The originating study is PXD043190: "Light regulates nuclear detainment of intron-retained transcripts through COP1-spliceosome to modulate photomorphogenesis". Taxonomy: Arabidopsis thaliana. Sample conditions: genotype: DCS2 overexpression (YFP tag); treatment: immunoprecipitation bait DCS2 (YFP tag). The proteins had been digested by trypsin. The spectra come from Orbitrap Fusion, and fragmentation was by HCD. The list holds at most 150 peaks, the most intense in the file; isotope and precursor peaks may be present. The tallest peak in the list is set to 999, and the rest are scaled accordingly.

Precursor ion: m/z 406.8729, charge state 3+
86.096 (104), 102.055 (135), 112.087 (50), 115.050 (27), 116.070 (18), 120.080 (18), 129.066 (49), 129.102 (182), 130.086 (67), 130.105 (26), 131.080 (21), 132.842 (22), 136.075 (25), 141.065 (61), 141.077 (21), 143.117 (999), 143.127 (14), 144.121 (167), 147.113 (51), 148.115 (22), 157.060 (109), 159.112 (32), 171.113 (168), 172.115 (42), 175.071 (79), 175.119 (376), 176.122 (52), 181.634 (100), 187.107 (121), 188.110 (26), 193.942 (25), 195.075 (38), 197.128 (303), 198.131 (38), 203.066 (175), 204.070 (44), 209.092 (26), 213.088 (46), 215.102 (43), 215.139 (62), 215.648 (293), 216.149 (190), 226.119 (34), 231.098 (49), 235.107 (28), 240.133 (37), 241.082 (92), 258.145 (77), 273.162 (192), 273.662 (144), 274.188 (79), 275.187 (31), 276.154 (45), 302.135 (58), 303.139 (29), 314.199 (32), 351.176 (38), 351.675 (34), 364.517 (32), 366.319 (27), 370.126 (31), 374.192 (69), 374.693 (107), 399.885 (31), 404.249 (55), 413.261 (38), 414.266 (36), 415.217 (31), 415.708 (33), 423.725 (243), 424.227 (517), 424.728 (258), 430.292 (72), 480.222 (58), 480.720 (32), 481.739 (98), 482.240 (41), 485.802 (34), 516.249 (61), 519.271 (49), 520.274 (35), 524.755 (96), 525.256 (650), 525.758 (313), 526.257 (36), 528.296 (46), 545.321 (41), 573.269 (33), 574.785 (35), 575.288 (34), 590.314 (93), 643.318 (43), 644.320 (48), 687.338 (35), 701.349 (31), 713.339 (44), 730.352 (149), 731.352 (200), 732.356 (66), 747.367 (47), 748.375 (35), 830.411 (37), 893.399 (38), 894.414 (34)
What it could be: {"AVSDVSDDVRR": 0.99}
Molecular formula: C48H83N17O20
Error: -2.6 ppm
Matched intensity: 38%
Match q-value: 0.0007
Precursor neutral mass: 1217.597 Da
Specificity: one end was not made by the enzyme
Marked peaks: 112.087 imm(R-NH3); 143.117 a2; 144.121 a2 13C; 171.113 b2; 172.115 b2 13C; 175.119 y1; 176.122 y1 13C; 215.648 y3(2+); 240.133 b3-H2O; 258.145 b3; 273.162 y4(2+); 273.662 y4(2+) 13C; 302.135 int(VSD); 314.199 y2-NH3; 374.192 y6(2+); 413.261 y3-NH3; 415.217 y7-NH3(2+); 423.725 y7(2+); 430.292 y3; 516.249 y9-NH3(2+); 524.755 y9(2+); 528.296 y4-NH3; 545.321 y4; 643.318 y5-NH3; 730.352 y6-NH3; 747.367 y6; 748.375 y6 13C